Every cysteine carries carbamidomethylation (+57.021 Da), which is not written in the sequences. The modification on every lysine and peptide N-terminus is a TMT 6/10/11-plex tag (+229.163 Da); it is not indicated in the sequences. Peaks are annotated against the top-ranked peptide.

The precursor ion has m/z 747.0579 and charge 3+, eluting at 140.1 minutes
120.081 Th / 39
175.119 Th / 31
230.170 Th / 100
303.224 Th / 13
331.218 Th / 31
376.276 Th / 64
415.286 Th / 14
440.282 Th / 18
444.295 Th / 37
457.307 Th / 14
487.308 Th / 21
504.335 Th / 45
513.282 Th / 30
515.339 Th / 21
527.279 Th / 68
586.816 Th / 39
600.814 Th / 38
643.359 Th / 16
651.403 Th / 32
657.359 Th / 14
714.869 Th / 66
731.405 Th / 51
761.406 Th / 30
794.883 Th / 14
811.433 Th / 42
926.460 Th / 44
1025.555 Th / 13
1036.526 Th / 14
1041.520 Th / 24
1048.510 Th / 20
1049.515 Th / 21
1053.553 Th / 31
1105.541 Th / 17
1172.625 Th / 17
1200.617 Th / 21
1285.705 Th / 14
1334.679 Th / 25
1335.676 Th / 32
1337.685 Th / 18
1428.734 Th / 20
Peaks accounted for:
376.276,y1
504.335,y2
811.433,y4
926.460,y5
457.307,b2
1053.553,b8
527.279,b8 2+
1200.617,b9
600.814,b9 2+
657.359,b10 2+
1428.734,b11
714.869,b11 2+
794.883,b12 2+
487.308,y2-NH3
440.282,b2-NH3
1036.526,b8-NH3
1025.555,a8
1172.625,a9
120.081,F immonium
230.170,whole tag
Best candidate: ARPPSEGEFIDCFQK (confidence 99%)
PTMs: only the fixed ones
Theoretical neutral mass: 2238.1509 Da
Intensity explained: 58%
Bond coverage: 8 of 14
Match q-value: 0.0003
Protein match: Epidermal growth factor receptor kinase substrate 8-like protein 2 (EPS8L2, Q9H6S3)
Protein positions: 306-320
Species: Homo sapiens
Neutral mass: 2238.152 Da
Residues whose order the peaks leave open: A1-R2, P3-E8

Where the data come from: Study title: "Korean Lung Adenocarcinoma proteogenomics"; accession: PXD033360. Taxonomy: Homo sapiens. Recorded for this sample: material: lung tissue; clinical group: never-smoker lung adenocarcinoma without EGFR or ALK alteration; extract: tryptic peptides, high-pH reversed-phase fraction, global proteome; fraction: 12. Protease used: trypsin. The mass spectrometer used was Q Exactive, with HCD as the fragmentation method.